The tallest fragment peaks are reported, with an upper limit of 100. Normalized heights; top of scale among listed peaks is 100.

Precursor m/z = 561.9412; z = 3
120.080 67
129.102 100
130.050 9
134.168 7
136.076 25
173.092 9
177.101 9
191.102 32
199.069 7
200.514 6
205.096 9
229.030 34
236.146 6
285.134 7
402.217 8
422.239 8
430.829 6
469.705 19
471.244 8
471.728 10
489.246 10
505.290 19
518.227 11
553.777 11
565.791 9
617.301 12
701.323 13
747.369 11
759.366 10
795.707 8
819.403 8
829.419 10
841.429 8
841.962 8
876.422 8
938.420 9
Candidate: KIC(+57.02)SPDKMIGFSETA (confidence 0.90)
Mods: carbamidomethylation on C3 | Calculated mass: 1682.8008 Da | Precursor mass error: +0.6 ppm | Intensity explained: 34% | Backbone bonds with an ion: 6 of 14 | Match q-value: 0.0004 | Protein: Vesicle-fusing ATPase (NSF, P46459) | Position in protein: 566-580 | Taxon: Homo sapiens | Neutral mass: 1682.802 Da
Matched peaks: 191.102 -> y2, 402.217 -> b3, 489.246 -> b4, 701.323 -> b6, 829.419 -> b7, 565.791 -> b10²⁺, 747.369 -> b13²⁺, 173.092 -> y2-H2O, 471.244 -> b4-H2O, 471.728 -> b8-H2O²⁺, 120.080 -> imm(F)

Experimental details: Sampled organism(s): Homo sapiens. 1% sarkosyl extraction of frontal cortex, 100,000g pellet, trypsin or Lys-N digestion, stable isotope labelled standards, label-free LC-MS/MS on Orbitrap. Proteins were digested with Lys-N. The spectra come from Orbitrap Eclipse, and fragmentation was by HCD.